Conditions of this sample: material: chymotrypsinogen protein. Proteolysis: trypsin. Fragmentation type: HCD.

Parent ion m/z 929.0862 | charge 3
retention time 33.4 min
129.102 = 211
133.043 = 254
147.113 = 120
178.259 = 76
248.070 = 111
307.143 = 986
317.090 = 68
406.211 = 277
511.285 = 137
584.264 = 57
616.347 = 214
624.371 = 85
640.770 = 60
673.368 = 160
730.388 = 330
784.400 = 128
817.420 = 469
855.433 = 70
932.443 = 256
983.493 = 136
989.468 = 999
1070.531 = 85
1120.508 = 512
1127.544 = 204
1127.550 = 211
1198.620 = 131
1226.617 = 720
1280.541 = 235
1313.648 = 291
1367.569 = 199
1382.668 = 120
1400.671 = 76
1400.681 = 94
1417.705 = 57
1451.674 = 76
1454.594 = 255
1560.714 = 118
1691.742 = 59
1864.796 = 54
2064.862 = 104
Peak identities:
147.113,y1 +K
307.143,y2 +C(cam)
406.211,y3 +V
616.347,y5 +PL
673.368,y6 +G
730.388,y7 +G
817.420,y8 +S
932.443,y9 +D
989.468,y10 +G
129.102,y1-H2O
248.070,internal SC(cam)
133.043,imm C(cam)
Shortlist:
  TM(ox)LC(cam)AGDARGQKDSC(cam)QGDSGGPLVC(cam)K as its M+1 isotope, fairly high, 85%
Modifications: oxidation on M2, carbamidomethylation on C4, carbamidomethylation on C15 and carbamidomethylation on C25 | Formula: C108H182N36O42S4 | Calculated mass: 2783.2095 Da | Bond coverage: 9 of 25 | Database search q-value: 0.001 | From protein: Granzyme K (GZMK, E1B7C7) | Protein positions: 210-235 | Taxon: Bos taurus | Precursor neutral mass: 2784.237 Da (M+1 peak)